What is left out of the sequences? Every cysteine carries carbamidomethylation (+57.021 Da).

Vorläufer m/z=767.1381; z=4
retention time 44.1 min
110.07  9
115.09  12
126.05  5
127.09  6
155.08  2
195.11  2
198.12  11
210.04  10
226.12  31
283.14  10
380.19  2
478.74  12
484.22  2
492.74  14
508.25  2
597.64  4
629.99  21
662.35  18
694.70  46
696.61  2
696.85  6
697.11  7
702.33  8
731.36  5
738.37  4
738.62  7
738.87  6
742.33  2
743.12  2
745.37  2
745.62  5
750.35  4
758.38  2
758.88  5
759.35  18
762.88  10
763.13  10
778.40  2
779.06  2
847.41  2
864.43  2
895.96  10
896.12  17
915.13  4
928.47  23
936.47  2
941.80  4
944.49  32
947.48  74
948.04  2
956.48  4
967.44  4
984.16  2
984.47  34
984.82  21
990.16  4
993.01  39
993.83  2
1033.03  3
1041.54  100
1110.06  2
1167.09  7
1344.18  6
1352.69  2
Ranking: {"PQGPPQQGGHPPPPQGRPQGPPQQGGHPRP": 0.90}
Modified residues: none
Chemical formula: C133H201N47O38
Theoretical neutral mass: 3064.5241 Da
Mass error: -0.3 ppm
Bonds covered: 12 of 29
Source protein: Salivary acidic proline-rich phosphoprotein 1/2 (PRH1, P02810)
Species: Homo sapiens
Residues the ladder does not order: P5-Q7, P14-R17, P18-R29
Explained peaks:
110.07  9 (imm H)
115.09  12 (?)
126.05  5 (?)
127.09  6 (internal GP-28)
155.08  2 (internal GP)
195.11  2 (internal PP)
198.12  11 (a2)
210.04  10 (?)
226.12  31 (b2)
283.14  10 (b3)
380.19  2 (b4)
478.74  12 (y9-17(2+))
484.22  2 (b10-17(2+))
492.74  14 (b10(2+))
508.25  2 (internal PPQQG)
597.64  4 (y17(3+))
629.99  21 (y18(3+))
662.35  18 (y19(3+))
694.70  46 (y20(3+))
696.61  2 (y27(4+))
696.85  6 (y27(4+) isotope)
697.11  7 (y27(4+) 2nd isotope)
702.33  8 (?)
731.36  5 (y7-17)
738.37  4 (?)
738.62  7 (?)
738.87  6 (?)
742.33  2 (?)
743.12  2 (?)
745.37  2 (?)
745.62  5 (?)
750.35  4 (?)
758.38  2 (?)
758.88  5 (?)
759.35  18 (?)
762.88  10 (precursor-17(4+))
763.13  10 (precursor-17(4+) isotope)
778.40  2 (y23(3+))
779.06  2 (?)
847.41  2 (b9)
864.43  2 (?)
895.96  10 (y17(2+))
896.12  17 (y26(3+))
915.13  4 (?)
928.47  23 (y27(3+))
936.47  2 (?)
941.80  4 (?)
944.49  32 (y18(2+))
947.48  74 (y28(3+))
948.04  2 (?)
956.48  4 (y9-17)
967.44  4 (b10-17)
984.16  2 (b29(3+))
984.47  34 (b10)
984.82  21 (?)
990.16  4 (y29(3+))
993.01  39 (y19(2+))
993.83  2 (?)
1033.03  3 (y20-17(2+))
1041.54  100 (y20(2+))
1110.06  2 (y21(2+))
1167.09  7 (y23(2+))
1344.18  6 (?)
1352.69  2 (y13)

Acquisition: Organism: Homo sapiens. Sample conditions: material: stimulated saliva; extract: LysC and trypsin digest; method: nano-LC C18 reversed phase, Q Exactive HF, top12 DDA HCD. How were the ions fragmented? By HCD.